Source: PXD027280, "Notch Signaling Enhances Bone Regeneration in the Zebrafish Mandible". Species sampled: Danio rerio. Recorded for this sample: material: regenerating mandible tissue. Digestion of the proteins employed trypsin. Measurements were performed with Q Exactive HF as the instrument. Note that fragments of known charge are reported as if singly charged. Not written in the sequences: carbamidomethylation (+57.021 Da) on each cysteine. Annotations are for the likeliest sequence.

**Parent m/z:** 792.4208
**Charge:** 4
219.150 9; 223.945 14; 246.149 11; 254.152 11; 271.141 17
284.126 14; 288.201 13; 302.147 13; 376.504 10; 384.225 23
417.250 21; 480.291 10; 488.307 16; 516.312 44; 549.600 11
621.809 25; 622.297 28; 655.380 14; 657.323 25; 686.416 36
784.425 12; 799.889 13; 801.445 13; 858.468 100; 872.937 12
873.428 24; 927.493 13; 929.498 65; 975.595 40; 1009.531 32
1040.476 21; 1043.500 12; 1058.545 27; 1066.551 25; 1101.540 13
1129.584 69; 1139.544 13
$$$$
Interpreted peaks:
mz,ion
288.201,y2
417.250,y3
516.312,y4
686.416,y6
801.445,y7
858.468,y8
929.498,y9
1058.545,y10
1129.584,y11
271.141,b3
384.225,b4
655.380,b7
784.425,b8
1043.500,b11
Best hit: QAAIISAEGDSQAALLIANSLAEAGDGLVELR
Assignment confidence: 0.90
Other contenders: nothing close
Mods: none
Molecular formula: C135H228N38O49
Error: +0.7 ppm
Bond coverage: 14 of 31
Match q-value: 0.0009
Protein match: Prohibitin 1 isoform X1 (phb, A0AC58IDC6)
Residues: 207-238
Measured neutral mass: 3165.654 Da
Order not shown by the fragments: Q1-A3, I5-A7, G9-S11, Q12-L21, G27-L28, L31-R32